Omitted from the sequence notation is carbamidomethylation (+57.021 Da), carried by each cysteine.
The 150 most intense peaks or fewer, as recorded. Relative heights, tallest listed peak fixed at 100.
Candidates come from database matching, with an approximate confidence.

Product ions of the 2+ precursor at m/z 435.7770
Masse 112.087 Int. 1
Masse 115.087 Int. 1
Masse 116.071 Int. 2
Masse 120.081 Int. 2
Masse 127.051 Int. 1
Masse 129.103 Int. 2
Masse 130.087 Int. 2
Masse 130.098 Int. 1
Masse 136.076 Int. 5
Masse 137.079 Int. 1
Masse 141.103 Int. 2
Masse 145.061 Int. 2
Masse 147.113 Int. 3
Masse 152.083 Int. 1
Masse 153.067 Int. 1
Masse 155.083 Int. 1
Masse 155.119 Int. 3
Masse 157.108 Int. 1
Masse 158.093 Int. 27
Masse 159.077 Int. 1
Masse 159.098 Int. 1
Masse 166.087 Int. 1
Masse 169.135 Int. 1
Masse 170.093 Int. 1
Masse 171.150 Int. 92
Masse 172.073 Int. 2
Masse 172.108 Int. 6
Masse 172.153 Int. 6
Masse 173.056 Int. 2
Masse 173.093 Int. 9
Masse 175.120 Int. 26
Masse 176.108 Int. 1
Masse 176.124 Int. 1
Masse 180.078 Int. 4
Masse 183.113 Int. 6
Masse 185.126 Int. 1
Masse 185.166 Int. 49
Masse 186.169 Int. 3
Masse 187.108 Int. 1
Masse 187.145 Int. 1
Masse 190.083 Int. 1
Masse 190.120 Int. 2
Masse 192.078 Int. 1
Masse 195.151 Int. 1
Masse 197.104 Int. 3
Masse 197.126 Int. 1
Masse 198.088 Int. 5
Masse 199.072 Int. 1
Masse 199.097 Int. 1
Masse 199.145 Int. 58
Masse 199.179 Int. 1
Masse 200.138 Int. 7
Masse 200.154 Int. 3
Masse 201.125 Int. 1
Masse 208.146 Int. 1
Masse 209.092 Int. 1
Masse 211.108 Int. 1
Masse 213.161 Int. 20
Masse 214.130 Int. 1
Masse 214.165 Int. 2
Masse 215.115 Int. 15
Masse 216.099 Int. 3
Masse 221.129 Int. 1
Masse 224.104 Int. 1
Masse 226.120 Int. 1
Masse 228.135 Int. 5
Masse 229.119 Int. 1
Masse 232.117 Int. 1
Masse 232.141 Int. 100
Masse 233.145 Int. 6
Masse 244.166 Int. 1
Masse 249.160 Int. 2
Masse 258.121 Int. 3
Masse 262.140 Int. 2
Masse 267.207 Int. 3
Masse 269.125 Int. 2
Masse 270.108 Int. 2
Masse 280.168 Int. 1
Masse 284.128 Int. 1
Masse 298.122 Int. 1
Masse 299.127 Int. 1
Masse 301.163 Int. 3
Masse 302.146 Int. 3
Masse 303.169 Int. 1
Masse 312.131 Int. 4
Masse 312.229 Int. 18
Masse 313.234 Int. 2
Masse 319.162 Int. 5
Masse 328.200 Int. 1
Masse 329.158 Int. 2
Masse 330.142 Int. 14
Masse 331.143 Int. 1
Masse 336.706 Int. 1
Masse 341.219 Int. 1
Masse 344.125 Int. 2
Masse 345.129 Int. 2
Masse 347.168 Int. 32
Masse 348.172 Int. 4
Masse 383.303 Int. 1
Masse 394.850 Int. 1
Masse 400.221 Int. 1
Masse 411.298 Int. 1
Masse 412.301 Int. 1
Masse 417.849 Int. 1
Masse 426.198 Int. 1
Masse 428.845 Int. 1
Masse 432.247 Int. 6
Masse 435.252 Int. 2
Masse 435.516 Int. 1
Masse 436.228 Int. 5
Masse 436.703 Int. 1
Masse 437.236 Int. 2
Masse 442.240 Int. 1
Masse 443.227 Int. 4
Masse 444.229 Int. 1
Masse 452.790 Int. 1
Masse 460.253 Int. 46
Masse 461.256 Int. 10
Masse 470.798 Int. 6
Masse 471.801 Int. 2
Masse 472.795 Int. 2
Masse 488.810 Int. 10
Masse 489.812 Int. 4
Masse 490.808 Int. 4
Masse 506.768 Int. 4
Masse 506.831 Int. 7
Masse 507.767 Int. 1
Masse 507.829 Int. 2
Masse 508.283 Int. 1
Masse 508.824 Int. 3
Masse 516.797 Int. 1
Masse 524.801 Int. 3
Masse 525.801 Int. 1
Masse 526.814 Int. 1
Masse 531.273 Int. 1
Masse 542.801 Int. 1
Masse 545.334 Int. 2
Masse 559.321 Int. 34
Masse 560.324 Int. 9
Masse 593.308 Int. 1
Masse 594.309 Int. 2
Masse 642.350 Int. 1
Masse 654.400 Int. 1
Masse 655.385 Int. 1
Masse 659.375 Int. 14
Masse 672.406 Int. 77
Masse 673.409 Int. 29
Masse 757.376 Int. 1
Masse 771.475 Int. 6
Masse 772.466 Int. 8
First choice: VVLVLN[Deamidated]GR
Confidence in the match: high, 99%
Not ruled out: nothing close
Chemical formula: C39H71N11O11
Calculated mass: 869.5335 Da
Precursor mass error: +6.9 ppm
Bond coverage: 7 of 7
Source protein: 60S ribosomal protein L27 (MGAL_10B017705, A0A8B6CM15)
Location: 10-17
Neutral mass: 869.539 Da
Stretches of unproven order: none
Ions assigned:
232.141 y2
171.150 a2
672.406 y6
199.145 b2
185.166 internal-VL-CO
460.253 y4
559.321 y5
347.168 y3
673.409 y6 iso1
158.093 y1-NH3
175.120 y1
213.161 internal-VL
312.229 b3
215.115 y2-NH3
330.142 y3-NH3
461.256 y4 iso1
560.324 y5 iso1
233.145 y2 iso1
172.153 a2 iso1
771.475 y7
443.227 y4-NH3
348.172 y3 iso1
186.169 internal-VL-CO iso1
329.158 y3-H2O
173.056 internal-N[Deamidated]G
145.061 internal-N[Deamidated]G-CO
313.234 b3 iso1
214.165 internal-VL iso1
157.108 y1-H2O
411.298 b4
331.143 y3-NH3 iso1
336.706 y6++
444.229 y4-NH3 iso1
112.087 immonium R-NH3
383.303 a4
176.124 y1 iso1
229.119 internal-LN[Deamidated]
442.240 y4-H2O
214.130 y2-H2O
159.098 y1-NH3 iso1
655.385 y6-NH3
280.168 y5++
201.125 internal-LN[Deamidated]-CO
412.301 b4 iso1

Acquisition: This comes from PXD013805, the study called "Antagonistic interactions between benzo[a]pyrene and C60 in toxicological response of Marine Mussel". Species of origin: Mytilus galloprovincialis. Digestion: trypsin. Mass spectrometer: LTQ Orbitrap Velos.